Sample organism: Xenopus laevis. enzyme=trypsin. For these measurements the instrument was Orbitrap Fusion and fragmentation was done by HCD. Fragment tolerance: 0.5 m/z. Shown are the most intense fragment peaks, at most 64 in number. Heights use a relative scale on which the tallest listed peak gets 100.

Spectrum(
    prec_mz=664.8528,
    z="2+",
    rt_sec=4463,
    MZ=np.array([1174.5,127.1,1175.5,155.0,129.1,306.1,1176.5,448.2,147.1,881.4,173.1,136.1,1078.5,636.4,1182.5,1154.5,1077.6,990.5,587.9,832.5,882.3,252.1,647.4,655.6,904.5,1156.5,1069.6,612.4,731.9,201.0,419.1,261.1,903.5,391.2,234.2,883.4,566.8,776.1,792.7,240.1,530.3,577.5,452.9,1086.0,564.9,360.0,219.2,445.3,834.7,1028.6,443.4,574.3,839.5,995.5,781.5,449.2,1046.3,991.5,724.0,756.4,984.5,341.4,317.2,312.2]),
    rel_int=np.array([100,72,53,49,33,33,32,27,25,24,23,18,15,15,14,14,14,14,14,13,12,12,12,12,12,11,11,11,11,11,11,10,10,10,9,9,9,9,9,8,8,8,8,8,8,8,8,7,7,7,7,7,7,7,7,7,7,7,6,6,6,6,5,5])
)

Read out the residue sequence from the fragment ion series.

Since the precursor at m/z 664.8528 has charge 2+, its neutral mass is 1327.691 Da.

Start at 19.018 (water plus a proton) and follow the y series from the C-terminus:
y1 147.1: +128.1 = K/Q
y3 317.2: +170.1 = a gap consistent with A + V, or G + L/I
y4 448.2: +131.0 = M
y(n) 832.5: +384.3 = an unresolved gap
y(n) 903.5: +71.0 = A
y(n) 990.5: +87.0 = S
y(n) 1077.6: +87.1 = S
y(n) 1174.5: +96.9 = P
Taking the last y ion from MH+ leaves 154.2 = a gap consistent with G + P

b ions read from the N-terminal end; the starting point is a proton (1.007):
b2 155.0: +154.0 = a gap consistent with G + P
b3 252.1: +97.1 = P
b(n) 881.4: +629.3 = an unresolved gap
b(n) 1069.6: +188.2 = a gap consistent with G + M, or S + T
b(n) 1182.5: +112.9 = L/I
Remaining mass between the last b ion and MH+ - H2O: 128.2 = K/Q

The complement of y 317.2 lies 57.1 from b 1069.6: G

Sequence with mass gaps: (154.0 Da)PSSA(384.3 Da)MGL(K/Q). Read L as L or I.

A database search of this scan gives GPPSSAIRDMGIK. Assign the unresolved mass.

Gap 154.0 -> GP (154.074)
Gap 384.3 -> IRD (384.212)
Its calculated mass is 1327.692 Da, and the precursor gives 1327.691.

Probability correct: 99%
Matched peaks: y11 at 1174.5, a2 at 127.1, y11 M+1 at 1175.5, b2 at 155.0, y1-H2O at 129.1, y4 at 448.2, y1 at 147.1, b9 at 881.4, y12++ at 636.4, b12 at 1182.5, y10 at 1077.6, y9 at 990.5, y11++ at 587.9, y7 at 832.5, b9 M+1 at 882.3, b3 at 252.1, parent-H2O++ at 655.6, y11-H2O at 1156.5, b11 at 1069.6, y8 at 903.5, b3-H2O at 234.2, y10-H2O++ at 530.3, b10-NH3 at 995.5, y4 M+1 at 449.2, y9 M+1 at 991.5, a10 at 984.5, y3 at 317.2